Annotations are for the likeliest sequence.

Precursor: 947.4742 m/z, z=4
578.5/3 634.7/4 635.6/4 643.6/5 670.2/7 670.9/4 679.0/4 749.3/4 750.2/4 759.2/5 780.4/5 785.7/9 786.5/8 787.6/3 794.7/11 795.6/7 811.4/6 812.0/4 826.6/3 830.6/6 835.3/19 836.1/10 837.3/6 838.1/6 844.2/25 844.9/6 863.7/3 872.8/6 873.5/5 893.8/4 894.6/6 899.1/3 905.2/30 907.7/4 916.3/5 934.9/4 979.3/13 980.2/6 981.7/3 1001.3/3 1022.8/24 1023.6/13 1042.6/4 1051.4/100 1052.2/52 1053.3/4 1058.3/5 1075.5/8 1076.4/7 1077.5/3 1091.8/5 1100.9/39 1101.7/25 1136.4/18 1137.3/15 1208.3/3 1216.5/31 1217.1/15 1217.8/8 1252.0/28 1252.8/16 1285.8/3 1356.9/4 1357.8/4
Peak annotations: {"1217.8": "y10", "979.3": "y17^2+", "1022.8": "y18^2+ +S", "1051.4": "y19^2+ +G", "1100.9": "y20^2+ +V", "1136.4": "y21^2+ +A", "1216.5": "y22^2+ +C(cam)", "1252.0": "y23^2+ +A", "905.2": "y25^3+ +PL", "1075.5": "b10", "794.7": "b15^2+", "844.2": "b16^2+ +V"}
Proposed peptide: ALHFNTYGGNPLAC(cam)AVGSAVLDVIEEEKIQENAEK
Chance of being right: 90%
Calculated mass: 3785.8571 Da; Error: +2.8 ppm; Matched intensity: 48%; Backbone bonds with an ion: 9 of 34; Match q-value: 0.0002; Order not fixed by the main ion series: A1-N10, P11-L12, A19-E25, E26-K35

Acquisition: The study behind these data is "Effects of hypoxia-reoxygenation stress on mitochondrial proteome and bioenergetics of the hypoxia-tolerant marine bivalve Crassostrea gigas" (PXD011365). The sample comes from Magallana gigas. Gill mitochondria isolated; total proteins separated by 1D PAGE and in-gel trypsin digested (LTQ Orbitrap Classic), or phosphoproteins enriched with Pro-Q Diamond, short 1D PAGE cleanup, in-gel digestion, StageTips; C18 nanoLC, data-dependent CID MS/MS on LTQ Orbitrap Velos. Sample details: material: gill mitochondria; extract: phosphoprotein-enriched mitochondrial proteins. The protease here was trypsin. Fragment m/z values are accurate only to about 0.5.